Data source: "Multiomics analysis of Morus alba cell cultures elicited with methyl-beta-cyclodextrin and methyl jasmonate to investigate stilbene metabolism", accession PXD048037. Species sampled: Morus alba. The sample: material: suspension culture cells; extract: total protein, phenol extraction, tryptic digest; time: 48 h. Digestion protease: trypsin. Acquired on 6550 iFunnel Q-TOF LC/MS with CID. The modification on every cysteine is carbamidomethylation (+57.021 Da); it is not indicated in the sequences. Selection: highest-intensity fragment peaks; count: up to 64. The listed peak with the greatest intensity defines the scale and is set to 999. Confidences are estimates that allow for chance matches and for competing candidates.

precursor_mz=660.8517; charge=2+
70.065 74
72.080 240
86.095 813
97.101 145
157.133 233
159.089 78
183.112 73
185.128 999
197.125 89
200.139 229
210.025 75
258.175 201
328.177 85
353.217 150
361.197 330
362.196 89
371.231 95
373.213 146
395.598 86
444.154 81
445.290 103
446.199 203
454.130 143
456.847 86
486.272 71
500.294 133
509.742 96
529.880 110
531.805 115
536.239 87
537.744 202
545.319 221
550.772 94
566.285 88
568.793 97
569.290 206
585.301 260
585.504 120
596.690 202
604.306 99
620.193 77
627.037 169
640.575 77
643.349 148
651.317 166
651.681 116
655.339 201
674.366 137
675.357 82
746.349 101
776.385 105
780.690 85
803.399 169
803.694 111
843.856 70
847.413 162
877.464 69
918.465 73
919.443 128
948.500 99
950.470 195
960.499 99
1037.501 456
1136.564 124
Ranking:
1. LAVSFEEALWR	99%
PTMs: none
Calculated monoisotopic mass: 1319.6874 Da
Precursor error: +1.1 ppm
Backbone bonds with an ion: 9 of 10
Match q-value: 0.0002
Precursor neutral mass: 1319.689 Da
Order taken from the database: W10-R11
Fragment ions: b2 at 185.128, L/I immonium at 86.095, y8 at 1037.501, y2 at 361.197, V immonium at 72.080, a2 at 157.133, y4 at 545.319, y7 at 950.470, y6 at 803.399, b8 at 847.413, b4-H2O at 353.217, y5 at 674.366, b5-H2O at 500.294, y9 at 1136.564, b7 at 776.385, b9 at 960.499, y10++ at 604.306, y9++ at 568.793, b4 at 371.231, W immonium at 159.089